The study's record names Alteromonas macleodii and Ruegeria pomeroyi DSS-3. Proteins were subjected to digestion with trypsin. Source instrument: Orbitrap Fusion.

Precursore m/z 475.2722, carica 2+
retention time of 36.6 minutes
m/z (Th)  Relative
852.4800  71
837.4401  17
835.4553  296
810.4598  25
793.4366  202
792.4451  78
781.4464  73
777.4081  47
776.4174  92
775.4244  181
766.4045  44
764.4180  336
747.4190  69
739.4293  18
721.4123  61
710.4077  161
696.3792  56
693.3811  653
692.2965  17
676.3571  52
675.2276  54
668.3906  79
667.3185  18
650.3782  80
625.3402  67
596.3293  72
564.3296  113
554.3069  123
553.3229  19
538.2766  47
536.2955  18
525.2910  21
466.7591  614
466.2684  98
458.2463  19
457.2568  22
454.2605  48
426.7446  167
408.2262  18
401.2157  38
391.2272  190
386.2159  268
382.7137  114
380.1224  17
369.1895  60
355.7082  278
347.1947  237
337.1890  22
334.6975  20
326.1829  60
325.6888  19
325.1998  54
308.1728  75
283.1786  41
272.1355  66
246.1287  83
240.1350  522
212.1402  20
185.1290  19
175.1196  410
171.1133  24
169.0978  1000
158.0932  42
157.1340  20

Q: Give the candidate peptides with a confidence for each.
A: PAAPARPNR, 99%

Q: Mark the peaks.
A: 158.0932 (y_1-NH3) | 169.0978 (b_2) | 175.1196 (y_1) | 212.1402 (a_3) | 240.1350 (b_3) | 272.1355 (y_2-NH3) | 325.1998 (internal-PAR) | 337.1890 (b_4) | 347.1947 (y_6-NH3²⁺) | 355.7082 (y_6²⁺) | 369.1895 (y_3-NH3) | 382.7137 (y_7-NH3²⁺) | 386.2159 (y_3) | 391.2272 (y_7²⁺) | 408.2262 (b_5) | 426.7446 (y_8²⁺) | 466.2684 (parent-H2O²⁺) | 466.7591 (parent-NH3²⁺) | 525.2910 (y_4-NH3) | 536.2955 (internal-PARPN) | 564.3296 (b_6) | 596.3293 (y_5-NH3) | 693.3811 (y_6-NH3) | 710.4077 (y_6) | 764.4180 (y_7-NH3) | 775.4244 (b_8) | 781.4464 (y_7) | 835.4553 (y_8-NH3) | 852.4800 (y_8)

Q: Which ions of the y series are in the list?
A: y1, y3, y6, y7 and y8.

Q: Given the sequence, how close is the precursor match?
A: The deviation from the calculated m/z of 475.2700 is +4.7 ppm.

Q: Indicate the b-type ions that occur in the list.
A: b2, b3, b4, b5, b6 and b8.

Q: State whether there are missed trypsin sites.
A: The peptide contains none.